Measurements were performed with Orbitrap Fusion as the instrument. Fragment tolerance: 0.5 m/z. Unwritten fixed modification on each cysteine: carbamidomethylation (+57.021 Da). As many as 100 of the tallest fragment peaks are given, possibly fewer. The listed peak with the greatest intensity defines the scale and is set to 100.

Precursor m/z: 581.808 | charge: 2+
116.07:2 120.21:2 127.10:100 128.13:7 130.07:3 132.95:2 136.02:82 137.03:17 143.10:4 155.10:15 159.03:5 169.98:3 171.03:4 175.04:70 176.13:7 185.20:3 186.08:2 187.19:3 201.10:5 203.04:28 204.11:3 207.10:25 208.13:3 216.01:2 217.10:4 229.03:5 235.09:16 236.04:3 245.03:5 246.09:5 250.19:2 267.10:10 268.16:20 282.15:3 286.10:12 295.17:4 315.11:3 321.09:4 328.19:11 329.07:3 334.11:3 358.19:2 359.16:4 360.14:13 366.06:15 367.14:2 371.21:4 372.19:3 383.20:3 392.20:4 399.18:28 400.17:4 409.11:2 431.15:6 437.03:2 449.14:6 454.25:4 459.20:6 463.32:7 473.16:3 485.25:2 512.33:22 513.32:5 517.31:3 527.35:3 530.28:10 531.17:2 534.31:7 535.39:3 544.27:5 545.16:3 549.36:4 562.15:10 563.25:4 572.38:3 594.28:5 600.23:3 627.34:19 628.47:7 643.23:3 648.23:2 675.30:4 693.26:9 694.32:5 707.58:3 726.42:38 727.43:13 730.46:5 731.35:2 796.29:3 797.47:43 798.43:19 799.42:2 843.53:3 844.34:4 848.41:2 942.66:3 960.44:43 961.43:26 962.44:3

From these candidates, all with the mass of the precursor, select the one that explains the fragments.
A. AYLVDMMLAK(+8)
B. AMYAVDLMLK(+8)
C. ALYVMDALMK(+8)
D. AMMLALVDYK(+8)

Pick B, AMYAVDLMLK(+8). The b and y ions that match come to 5 for A, 11 for B, 6 for C and 6 for D.

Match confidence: near certain, 99%
Annotation:
  155.10 y1+
  268.16 y2+
  399.18 y3+
  512.33 y4+
  627.34 y5+
  726.42 y6+
  797.47 y7+
  960.44 y8+
  203.04 b2+
  366.06 b3+
  250.19 y2-H2O+
  175.04 a2+
  409.11 a4+
  136.02 immonium Y
  367.14 b3+ 13C
  400.17 y3+ 13C
  513.32 y4+ 13C
  628.47 y5+ 13C
  727.43 y6+ 13C
  798.43 y7+ 13C
  961.43 y8+ 13C